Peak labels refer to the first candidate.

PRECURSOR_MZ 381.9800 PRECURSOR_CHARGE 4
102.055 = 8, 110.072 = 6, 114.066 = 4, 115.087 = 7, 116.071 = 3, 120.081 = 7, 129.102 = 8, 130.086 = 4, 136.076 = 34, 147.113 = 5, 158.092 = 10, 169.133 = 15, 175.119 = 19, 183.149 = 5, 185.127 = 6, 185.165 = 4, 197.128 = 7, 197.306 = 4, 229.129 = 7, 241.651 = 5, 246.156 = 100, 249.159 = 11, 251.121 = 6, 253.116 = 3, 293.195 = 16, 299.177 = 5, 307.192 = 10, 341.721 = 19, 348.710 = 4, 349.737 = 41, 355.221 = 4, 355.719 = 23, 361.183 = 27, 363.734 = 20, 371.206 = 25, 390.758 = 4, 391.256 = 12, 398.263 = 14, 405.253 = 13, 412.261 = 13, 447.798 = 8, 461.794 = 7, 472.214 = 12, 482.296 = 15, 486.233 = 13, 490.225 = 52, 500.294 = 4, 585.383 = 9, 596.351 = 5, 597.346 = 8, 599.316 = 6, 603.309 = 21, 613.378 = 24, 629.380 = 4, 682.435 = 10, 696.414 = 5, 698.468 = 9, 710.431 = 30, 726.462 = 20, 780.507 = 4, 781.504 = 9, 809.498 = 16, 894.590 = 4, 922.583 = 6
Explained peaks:
  246.156 y2
  490.225 y4
  361.183 y3
  613.378 b5
  603.309 y5
  363.734 b6^2+
  726.462 b6
  175.119 y1
  169.133 internal-PV-28
  412.261 b7^2+
  472.214 y4-18
  307.192 b5^2+
  158.092 y1-17
  585.383 a5
  698.468 a6
  102.055 immonium E
  229.129 y2-17
  197.128 internal-PV
  461.794 b8^2+
  922.583 b8
  596.351 b5-17
  355.221 b6-17^2+
  894.590 a8
  500.294 b4
Peptide: KRTNIIPVIEDAR - 60%; or KRTNIIPVLEDAR - 30%
Mass alone cannot separate the I and L versions.

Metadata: Species: Homo sapiens. The study maps arginine methylation sites across the human proteome in HEK293 cells. Methyl-arginine peptides were enriched from lysates prepared with guanidine hydrochloride or RIPA buffer in two experiments, each fractionated into 14 fractions. SILAC experiments compared knockdown of PRMT1, PRMT4 or PRMT5, or treatment with an EPZ PRMT inhibitor, against control cells at proteome and methyl-peptide level. Conditions of this sample: strain: HEK293; material: cells; extract: total proteome; method: SILAC labelling; fraction: 03. The digesting enzyme was trypsin. Peptides were fragmented with HCD.